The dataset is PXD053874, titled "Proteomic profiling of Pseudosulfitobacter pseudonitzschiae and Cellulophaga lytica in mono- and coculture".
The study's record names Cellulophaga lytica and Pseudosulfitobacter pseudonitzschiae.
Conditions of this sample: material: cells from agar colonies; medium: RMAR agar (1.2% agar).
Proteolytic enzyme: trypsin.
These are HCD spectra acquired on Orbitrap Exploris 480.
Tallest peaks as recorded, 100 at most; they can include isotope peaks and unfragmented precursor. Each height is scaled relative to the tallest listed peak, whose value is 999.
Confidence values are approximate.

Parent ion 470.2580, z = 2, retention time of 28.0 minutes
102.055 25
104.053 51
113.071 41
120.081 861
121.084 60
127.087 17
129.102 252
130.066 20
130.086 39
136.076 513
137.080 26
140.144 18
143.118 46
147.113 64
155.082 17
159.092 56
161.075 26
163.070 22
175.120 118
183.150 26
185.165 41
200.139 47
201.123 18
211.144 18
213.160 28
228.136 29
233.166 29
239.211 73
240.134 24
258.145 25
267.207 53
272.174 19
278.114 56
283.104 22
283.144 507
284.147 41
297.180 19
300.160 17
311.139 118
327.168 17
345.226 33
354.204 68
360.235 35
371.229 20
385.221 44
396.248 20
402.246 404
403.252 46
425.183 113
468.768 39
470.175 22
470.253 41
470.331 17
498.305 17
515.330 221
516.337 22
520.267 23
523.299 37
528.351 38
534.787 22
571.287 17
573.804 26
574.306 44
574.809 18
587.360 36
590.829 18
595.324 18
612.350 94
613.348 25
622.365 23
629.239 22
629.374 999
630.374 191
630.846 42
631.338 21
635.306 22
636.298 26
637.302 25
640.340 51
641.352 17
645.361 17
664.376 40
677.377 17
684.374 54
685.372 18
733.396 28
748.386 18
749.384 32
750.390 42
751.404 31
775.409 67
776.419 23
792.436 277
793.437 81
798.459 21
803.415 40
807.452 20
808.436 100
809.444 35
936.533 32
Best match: FYNIGGIR
Posterior probability: 0.99
Molecular formula: C44H66N12O11 | Precursor mass error: +4.3 ppm | Explained intensity: 68% | Bond coverage: 6 of 7 | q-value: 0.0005 | Protein match: DUF4177 domain-containing protein (Celly_1987, F0RDP8) | Position in protein: 86-93
Peak annotations:
120.081	Imm-F
121.084	Imm-F isotope
136.076	Imm-Y
137.080	Imm-Y isotope
175.120	y1
200.139	internal NI-CO
228.136	internal NI
278.114	internal YN
283.144	a2
284.147	a2 isotope
311.139	b2
345.226	y3
385.221	y4-NH3
402.246	y4
403.252	y4 isotope
425.183	b3
470.253	precursor 2+
498.305	y5-NH3
515.330	y5
516.337	y5 isotope
612.350	y6-NH3
613.348	y6-NH3 isotope
629.374	y6
630.374	y6 isotope
775.409	y7-NH3
776.419	y7-NH3 isotope
792.436	y7
793.437	y7 isotope